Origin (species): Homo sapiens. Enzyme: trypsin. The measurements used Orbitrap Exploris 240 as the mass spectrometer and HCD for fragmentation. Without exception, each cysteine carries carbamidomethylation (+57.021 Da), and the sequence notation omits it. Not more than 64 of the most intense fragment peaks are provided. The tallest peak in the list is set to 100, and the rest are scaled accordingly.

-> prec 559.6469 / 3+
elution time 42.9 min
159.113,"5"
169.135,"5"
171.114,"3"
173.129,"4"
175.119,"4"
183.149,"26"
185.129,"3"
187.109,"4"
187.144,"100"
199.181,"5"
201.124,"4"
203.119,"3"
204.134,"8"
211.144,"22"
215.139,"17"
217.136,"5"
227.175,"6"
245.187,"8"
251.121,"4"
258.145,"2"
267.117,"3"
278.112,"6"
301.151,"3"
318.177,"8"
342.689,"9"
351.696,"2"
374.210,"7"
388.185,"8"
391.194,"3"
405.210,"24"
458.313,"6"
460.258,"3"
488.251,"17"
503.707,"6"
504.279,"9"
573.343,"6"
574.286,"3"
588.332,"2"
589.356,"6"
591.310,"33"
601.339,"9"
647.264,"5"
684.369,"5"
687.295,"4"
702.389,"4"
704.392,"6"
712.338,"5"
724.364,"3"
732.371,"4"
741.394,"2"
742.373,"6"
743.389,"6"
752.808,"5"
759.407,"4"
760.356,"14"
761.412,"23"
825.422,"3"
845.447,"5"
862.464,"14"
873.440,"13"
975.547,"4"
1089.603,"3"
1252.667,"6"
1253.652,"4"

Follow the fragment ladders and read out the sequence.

The precursor m/z of 559.6469 at charge 3+ translates to a neutral mass of 1675.919 Da.

Reading the y ions from the C-terminus, with water plus a proton (19.018) as the start:
y2 204.134: +185.116 = a gap (could be G + K, in either order)
y3 318.177: +114.043 = N
y4 405.210: +87.033 = S
y5 504.279: +99.069 = V
y6 591.310: +87.031 = S
y7 704.392: +113.082 = L/I
y8 761.412: +57.020 = G
y9 862.464: +101.052 = T
y10 975.547: +113.083 = L/I
y11 1089.603: +114.056 = N
y12 1252.667: +163.064 = Y
The last y ion falls 424.26 short of MH+, which corresponds to a gap, left open

The b series is read from the N-terminus and starts from a proton (1.007):
b2 215.139: +214.132 = a gap (could be L/I + T, in either order)
b 588.332: +373.193 = a gap, left open
b 702.389: +114.057 = N

Given the precursor mass, the b ion at 215.139 and the y ion at 1252.667 break bonds that are 210.13 apart: a gap (could be L/I + P, in either order)

Reading, N- to C-terminus: (214.132 Da)(210.13 Da)YNLTGLSVSN(185.116 Da) (unresolved stretches are given as masses). L = Leu or Ile.

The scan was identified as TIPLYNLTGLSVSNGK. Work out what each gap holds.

- TI: calculated 214.132, observed 214.132
- PL: calculated 210.137, observed 210.13
- GK: calculated 185.116, observed 185.116
Total: 1675.914 Da calculated, 1675.919 Da from the precursor.

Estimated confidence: 99%
Peak labels: int. GL 171.114 | int. LS-CO 173.129 | int. IP-CO 183.149 | y2-NH3 187.109 | a2 187.144 | int. LS 201.124 | y2 204.134 | int. IP 211.144 | b2 215.139 | int. GLS 258.145 | int. YN 278.112 | y3-NH3 301.151 | y3 318.177 | int. PLY 374.210 | y4-NH3 388.185 | y4 405.210 | int. PLYN 488.251 | y5 504.279 | y6-NH3 574.286 | b5 588.332 | y6 591.310 | int. PLYNL 601.339 | b6-H2O 684.369 | b6 702.389 | y7 704.392 | y8 761.412 | y9-NH3 845.447 | y9 862.464 | y10 975.547 | y11 1089.603 | y12 1252.667